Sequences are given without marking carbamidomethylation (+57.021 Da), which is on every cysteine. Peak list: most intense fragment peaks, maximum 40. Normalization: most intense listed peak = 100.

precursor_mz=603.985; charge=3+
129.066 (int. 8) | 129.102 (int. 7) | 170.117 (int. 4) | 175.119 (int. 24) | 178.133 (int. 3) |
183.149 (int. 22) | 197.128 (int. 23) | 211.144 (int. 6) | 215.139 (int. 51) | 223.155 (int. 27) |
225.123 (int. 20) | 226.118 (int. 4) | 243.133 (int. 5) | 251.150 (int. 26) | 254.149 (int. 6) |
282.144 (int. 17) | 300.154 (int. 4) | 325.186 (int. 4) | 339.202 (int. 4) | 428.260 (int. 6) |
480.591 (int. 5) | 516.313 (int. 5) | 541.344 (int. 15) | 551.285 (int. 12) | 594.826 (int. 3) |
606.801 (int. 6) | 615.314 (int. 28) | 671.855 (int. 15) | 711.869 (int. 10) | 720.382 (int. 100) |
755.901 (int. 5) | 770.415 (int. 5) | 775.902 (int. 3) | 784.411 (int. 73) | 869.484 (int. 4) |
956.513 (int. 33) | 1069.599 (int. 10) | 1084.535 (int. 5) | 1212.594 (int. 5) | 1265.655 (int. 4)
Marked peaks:
* 175.119 = y1
* 516.313 = y4
* 551.285 = y9 2+
* 615.314 = y10 2+
* 671.855 = y11 2+
* 720.382 = y12 2+
* 755.901 = y13 2+
* 784.411 = y14 2+
* 243.133 = b2
* 300.154 = b3
* 1084.535 = y9-NH3
* 1212.594 = y10-NH3
* 606.801 = y10-NH3 2+
* 711.869 = y12-NH3 2+
* 775.902 = y14-NH3 2+
* 225.123 = b2-H2O
* 282.144 = b3-H2O
* 215.139 = a2
* 129.066 = int(GA)
* 183.149 = int(PI-CO)
* 211.144 = int(PI)
* 226.118 = int(GAP)
* 339.202 = int(PIQ)
Leading candidate: EIGAPIQGNREELVER 99%
Chemical formula: C76H128N24O27
Share of listed intensity explained: 70%
Bond coverage: 8 of 15
Organism: Homo sapiens
Order not shown by the fragments: E1-I2, G8-E12, L13-E15

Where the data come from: Biological source: Homo sapiens. Recorded for this sample: clinical group: rheumatoid arthritis; material: CD4+ T cells; treatment: tocilizumab; time: 4 months; method: LC-MS/MS Q Exactive. Fragmentation: HCD.